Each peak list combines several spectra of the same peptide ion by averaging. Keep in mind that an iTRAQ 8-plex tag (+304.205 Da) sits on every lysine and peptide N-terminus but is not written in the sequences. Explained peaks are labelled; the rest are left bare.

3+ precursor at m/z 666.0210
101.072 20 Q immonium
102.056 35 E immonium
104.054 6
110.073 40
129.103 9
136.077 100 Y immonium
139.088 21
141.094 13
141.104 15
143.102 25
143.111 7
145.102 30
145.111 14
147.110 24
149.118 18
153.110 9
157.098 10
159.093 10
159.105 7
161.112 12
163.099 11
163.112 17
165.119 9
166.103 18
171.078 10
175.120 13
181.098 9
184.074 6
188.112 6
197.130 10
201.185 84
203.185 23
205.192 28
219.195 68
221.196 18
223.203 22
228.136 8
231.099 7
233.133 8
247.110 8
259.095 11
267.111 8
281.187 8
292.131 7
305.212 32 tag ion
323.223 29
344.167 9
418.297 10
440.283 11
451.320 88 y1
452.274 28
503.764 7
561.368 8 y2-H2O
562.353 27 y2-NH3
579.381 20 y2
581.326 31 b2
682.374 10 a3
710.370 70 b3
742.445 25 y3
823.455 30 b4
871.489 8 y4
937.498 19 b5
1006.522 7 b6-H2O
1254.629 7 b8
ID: FEELNSTEYQK - 99%
Formula: C75[13C]14H138N20[15N]2O29; Calculated mass: 1995.0410 Da; Share of listed intensity explained: 41%; Backbone bonds with an ion: 8 of 10; Protein: Energy-dependent translational throttle protein EttA (ettA, P0A9W3); Residues the ladder does not order: F1-E2, S6-T7

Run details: Source organism: Escherichia coli. Precursor fragmentation: HCD.